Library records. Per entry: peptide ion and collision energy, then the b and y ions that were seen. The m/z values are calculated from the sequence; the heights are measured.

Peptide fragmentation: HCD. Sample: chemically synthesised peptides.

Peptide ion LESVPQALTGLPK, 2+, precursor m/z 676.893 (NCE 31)
147.113	17	y1
243.134	100	b2
244.166	31	y2
330.166	52	b3
350.224	1	y7(2+)
357.250	3	y3
414.271	9	y4
429.234	4	b4
462.779	38	y9(2+)
512.313	4	y10(2+)
515.319	7	y5
620.351	2	y12(2+)
628.403	7	y6
699.440	14	y7
827.499	6	y8
924.551	85	y9
1023.620	1	y10
1110.652	24	y11
1239.694	3	y12

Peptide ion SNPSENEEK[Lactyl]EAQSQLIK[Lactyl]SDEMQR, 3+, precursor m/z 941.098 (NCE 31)
175.119	41	y1
202.082	17	b2
299.135	1	b3
303.178	11	y2
386.167	2	b4
434.218	19	y3
483.221	11	y7(2+)
515.210	14	b5
539.763	7	y8(2+)
544.231	9	b9(2+)
563.261	32	y4
596.306	4	y9(2+)
608.752	3	b10(2+)
629.253	3	b6
678.288	32	y5
708.300	3	b12(2+)
758.295	16	b7
765.320	100	y6
872.387	7	b15(2+)
887.338	14	b8
965.436	94	y7
1078.520	59	y8
1087.454	14	b9
1154.042	2	y18(2+)
1191.604	52	y9
1216.496	3	b10
1319.662	4	y10
1406.694	9	y11
1534.753	3	y12
1605.790	2	y13

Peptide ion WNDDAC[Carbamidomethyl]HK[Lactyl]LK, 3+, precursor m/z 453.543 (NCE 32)
147.113	100	y1
260.197	30	y2
301.130	12	b2
460.313	40	y3
586.772	3	y9(2+)
597.372	21	y4
602.221	2	b5
606.759	30	b9(2+)

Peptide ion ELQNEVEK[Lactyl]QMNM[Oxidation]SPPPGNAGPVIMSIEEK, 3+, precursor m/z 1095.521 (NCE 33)
147.113	24	y1
243.134	14	b2
276.155	13	y2
371.193	7	b3
405.198	13	y3
518.282	13	y4
605.314	19	y5
614.278	17	b5
651.306	7	b10(2+)
713.346	11	b6
721.371	18	y14(2+)
736.355	37	y6
769.898	88	y15(2+)
818.424	100	y16(2+)
849.439	23	y7
1042.505	13	b8
1045.560	22	y9
1102.581	31	y10
1170.564	9	b9
1173.618	24	y11
1287.661	16	y12
1301.604	11	b10
1344.683	13	y13
1441.736	60	y14
1538.788	49	y15
1635.841	32	y16

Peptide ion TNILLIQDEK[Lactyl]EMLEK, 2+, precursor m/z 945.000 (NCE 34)
147.113	47	y1
216.098	11	b2
329.182	25	b3
442.266	65	b4
555.350	14	b5
685.364	12	b11(2+)
807.426	17	b13(2+)
978.481	15	y7
1334.651	100	y10
1447.735	33	y11

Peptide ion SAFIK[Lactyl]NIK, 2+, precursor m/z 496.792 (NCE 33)
147.113	55	y1
159.076	32	b2
260.197	13	y2
306.145	21	b3
344.224	7	y5(2+)
374.240	27	y3
417.758	11	y6(2+)
453.276	37	y7(2+)
574.356	100	y4
687.440	59	y5
834.508	46	y6